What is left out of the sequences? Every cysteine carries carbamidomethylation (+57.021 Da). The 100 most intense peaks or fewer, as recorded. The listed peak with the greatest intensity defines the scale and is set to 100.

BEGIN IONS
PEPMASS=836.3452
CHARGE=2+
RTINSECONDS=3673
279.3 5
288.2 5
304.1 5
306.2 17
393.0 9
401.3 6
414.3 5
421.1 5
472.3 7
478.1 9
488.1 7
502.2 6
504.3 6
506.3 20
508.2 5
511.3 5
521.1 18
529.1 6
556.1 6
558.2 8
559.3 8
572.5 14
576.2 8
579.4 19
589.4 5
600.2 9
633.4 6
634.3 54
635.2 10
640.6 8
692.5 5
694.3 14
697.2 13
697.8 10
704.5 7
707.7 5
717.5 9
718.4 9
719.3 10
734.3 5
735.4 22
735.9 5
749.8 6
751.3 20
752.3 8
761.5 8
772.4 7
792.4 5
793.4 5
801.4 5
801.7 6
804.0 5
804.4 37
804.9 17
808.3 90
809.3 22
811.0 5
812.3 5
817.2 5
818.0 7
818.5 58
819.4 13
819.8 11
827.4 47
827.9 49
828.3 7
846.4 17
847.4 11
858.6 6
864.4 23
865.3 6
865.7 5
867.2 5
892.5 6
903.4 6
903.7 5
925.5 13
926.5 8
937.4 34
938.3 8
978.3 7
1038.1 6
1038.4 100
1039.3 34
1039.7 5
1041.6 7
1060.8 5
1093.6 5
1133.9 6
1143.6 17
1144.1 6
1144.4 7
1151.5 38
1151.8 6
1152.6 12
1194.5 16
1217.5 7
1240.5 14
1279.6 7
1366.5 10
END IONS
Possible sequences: {"DYNQLTEGGDTGDMR": 0.99}
Molecular formula: C66H102N20O29S
Error: -5.0 ppm
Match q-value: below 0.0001
Protein: PH domain-containing protein (AB1Y20_004826, A0AB34IZV7)
Location: 1009-1023
Observed mass: 1670.676 Da
Residues the ladder does not order: D1-Y2, M14-R15
Fragment assignments:
306.2 → y_2 +MR
421.1 → y_3 +D
478.1 → y_4 +G
579.4 → y_5 +T
694.3 → y_6 +D
751.3 → y_7 +G
808.3 → y_8 +G
937.4 → y_9 +E
1038.4 → y_10 +T
1151.5 → y_11 +L
1279.6 → y_12 +Q
640.6 → y_12^2
279.3 → b_2 +DY
521.1 → b_4 +NQ
634.3 → b_5 +L
735.4 → b_6 +T
864.4 → b_7 +E
1093.6 → b_10 +GGD
1194.5 → b_11 +T
1366.5 → b_13 +GD
288.2 → y_2-H2O
734.3 → y_7-NH3
504.3 → b_4-NH3
717.5 → b_6-H2O
718.4 → b_6-NH3
846.4 → b_7-H2O
903.4 → b_8-H2O
827.4 → precursor-H2O^2
635.2 → b_5 iso1
752.3 → y_7 iso1
809.3 → y_8 iso1
847.4 → b_7-H2O iso1
865.3 → b_7 iso1
938.3 → y_9 iso1
1039.3 → y_10 iso1

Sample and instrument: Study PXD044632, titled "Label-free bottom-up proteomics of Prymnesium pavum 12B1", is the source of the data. In terms of species, the sample is from Prymnesium parvum. Conditions of this sample: strain: 12B1; material: lyophilized cell pellet; extract: tryptic peptides (urea/SDS lysate). Proteolysis was carried out with trypsin. Spectra were acquired by CID fragmentation; the instrument was Orbitrap Fusion. Fragment m/z values are accurate only to about 0.5.